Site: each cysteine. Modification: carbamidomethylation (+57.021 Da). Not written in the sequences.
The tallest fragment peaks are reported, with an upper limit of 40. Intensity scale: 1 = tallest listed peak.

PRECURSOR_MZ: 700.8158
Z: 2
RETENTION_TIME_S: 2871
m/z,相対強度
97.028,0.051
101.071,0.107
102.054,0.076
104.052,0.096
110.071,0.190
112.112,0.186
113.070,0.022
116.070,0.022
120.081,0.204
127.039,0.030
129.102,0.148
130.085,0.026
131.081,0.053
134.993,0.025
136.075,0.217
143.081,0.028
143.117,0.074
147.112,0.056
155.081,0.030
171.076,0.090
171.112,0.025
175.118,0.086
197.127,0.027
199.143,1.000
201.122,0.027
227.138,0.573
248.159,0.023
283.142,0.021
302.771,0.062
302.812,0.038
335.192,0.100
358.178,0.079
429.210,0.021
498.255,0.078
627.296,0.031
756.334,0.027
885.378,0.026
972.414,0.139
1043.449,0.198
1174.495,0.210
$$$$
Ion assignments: 147.112 (y1), 248.159 (y2), 335.192 (y3), 498.255 (y4), 627.296 (y5), 756.334 (y6), 885.378 (y7), 972.414 (y8), 1043.449 (y9), 1174.495 (y10), 227.138 (b2), 358.178 (b3), 429.210 (b4), 129.102 (y1-H2O), 130.085 (y1-NH3), 199.143 (a2), 102.054 (Imm-E), 104.052 (Imm-M), 136.075 (Imm-Y)
Matches: {"(+26.02)-SLMASEEEYSTK": "medium"}
Measured neutral mass: 1399.617 Da

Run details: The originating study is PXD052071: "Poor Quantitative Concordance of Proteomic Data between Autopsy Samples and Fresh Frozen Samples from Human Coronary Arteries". Sample source (organism): Homo sapiens. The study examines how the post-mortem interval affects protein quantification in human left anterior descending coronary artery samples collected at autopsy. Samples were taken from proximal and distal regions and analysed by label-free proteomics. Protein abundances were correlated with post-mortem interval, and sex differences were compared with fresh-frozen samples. Experimental condition: material: left anterior descending coronary artery, proximal segment. Proteins were digested with trypsin. The spectra come from Q Exactive HF, and fragmentation was by HCD.